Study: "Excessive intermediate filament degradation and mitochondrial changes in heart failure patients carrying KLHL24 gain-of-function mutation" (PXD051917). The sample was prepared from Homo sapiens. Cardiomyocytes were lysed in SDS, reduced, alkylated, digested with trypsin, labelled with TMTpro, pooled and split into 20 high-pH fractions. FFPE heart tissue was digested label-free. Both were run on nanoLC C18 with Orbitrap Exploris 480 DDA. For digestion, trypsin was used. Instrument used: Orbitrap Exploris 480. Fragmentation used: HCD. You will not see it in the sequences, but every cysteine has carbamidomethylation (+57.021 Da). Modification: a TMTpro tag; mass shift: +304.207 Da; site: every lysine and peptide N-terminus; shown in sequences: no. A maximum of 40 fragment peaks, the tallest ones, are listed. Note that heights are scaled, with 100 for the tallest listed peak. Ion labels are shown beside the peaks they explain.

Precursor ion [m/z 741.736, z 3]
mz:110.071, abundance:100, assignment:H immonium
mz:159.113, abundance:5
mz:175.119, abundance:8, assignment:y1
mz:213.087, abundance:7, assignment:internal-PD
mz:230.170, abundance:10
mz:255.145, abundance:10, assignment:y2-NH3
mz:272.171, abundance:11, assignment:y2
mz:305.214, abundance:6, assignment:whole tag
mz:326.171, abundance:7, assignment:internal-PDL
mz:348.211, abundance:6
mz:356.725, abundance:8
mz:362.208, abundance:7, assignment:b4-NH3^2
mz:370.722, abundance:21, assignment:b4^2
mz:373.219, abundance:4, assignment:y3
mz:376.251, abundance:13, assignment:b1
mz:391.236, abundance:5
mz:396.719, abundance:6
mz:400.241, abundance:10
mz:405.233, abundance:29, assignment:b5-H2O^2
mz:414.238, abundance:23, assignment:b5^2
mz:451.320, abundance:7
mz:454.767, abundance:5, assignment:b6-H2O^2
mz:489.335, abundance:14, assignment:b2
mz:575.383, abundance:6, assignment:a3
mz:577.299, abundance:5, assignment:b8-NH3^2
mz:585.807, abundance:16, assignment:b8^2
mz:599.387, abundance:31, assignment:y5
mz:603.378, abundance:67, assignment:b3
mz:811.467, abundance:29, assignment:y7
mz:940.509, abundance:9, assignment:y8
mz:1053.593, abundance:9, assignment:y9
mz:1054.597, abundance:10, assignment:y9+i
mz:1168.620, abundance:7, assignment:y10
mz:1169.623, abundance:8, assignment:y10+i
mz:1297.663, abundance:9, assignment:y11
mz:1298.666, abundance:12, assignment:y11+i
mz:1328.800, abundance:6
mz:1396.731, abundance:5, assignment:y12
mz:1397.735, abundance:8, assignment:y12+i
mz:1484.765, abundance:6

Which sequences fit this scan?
{"ALNHSVEDIEPDLLTPR": 0.99}

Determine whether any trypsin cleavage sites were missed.
None present.

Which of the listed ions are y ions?
y1, y2, y3, y5, y7, y8, y9, y10, y11 and y12.

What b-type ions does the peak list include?
b1, b2, b3, b4, b5 and b8.